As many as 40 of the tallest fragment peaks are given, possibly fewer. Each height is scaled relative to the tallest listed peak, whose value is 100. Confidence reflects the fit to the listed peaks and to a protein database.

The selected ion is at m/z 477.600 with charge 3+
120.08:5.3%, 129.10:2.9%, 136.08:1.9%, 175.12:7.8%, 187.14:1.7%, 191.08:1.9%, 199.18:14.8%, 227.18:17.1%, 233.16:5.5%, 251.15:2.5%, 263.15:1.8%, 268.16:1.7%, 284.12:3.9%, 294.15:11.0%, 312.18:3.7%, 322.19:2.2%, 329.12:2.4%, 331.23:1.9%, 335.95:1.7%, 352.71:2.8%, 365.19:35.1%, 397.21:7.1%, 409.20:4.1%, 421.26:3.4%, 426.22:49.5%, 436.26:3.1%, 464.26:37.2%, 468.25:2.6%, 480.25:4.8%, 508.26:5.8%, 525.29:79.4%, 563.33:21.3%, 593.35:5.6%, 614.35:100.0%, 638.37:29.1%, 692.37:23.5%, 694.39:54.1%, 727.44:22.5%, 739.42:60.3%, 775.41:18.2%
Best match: (carb)-LHAVVETLVNHR
Estimated probability: 90%
Mods: carbamylation on the N-terminus | Explained intensity: 61% | Backbone bonds with an ion: 10 of 11 | Protein: Sorting nexin-1 (SNX1, Q13596) | Species: Homo sapiens | Order not shown by the fragments: L1-H2
Annotated peaks:
120.08:5.3% unassigned, 129.10:2.9% a1, 136.08:1.9% unassigned, 175.12:7.8% y1, 187.14:1.7% unassigned, 191.08:1.9% unassigned, 199.18:14.8% unassigned, 227.18:17.1% unassigned, 233.16:5.5% unassigned, 251.15:2.5% unassigned, 263.15:1.8% y4(2+), 268.16:1.7% unassigned, 284.12:3.9% unassigned, 294.15:11.0% b2, 312.18:3.7% y2, 322.19:2.2% unassigned, 329.12:2.4% unassigned, 331.23:1.9% unassigned, 335.95:1.7% unassigned, 352.71:2.8% unassigned, 365.19:35.1% b3, 397.21:7.1% b7(2+), 409.20:4.1% y3-NH3, 421.26:3.4% unassigned, 426.22:49.5% y3, 436.26:3.1% a4, 464.26:37.2% b4, 468.25:2.6% unassigned, 480.25:4.8% unassigned, 508.26:5.8% y4-NH3, 525.29:79.4% y4, 563.33:21.3% b5, 593.35:5.6% unassigned, 614.35:100.0% unassigned, 638.37:29.1% y5, 692.37:23.5% b6, 694.39:54.1% unassigned, 727.44:22.5% unassigned, 739.42:60.3% y6, 775.41:18.2% b7-H2O

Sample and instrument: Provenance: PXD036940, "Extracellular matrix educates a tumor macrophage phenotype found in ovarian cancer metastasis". The biological material was derived from Homo sapiens. Sample details: clinical group: ovarian cancer metastasis; extract: ECM enrichment, urea solubilization, trypsin digest. Digestion of the proteins employed trypsin. Instrument for these spectra: Q Exactive.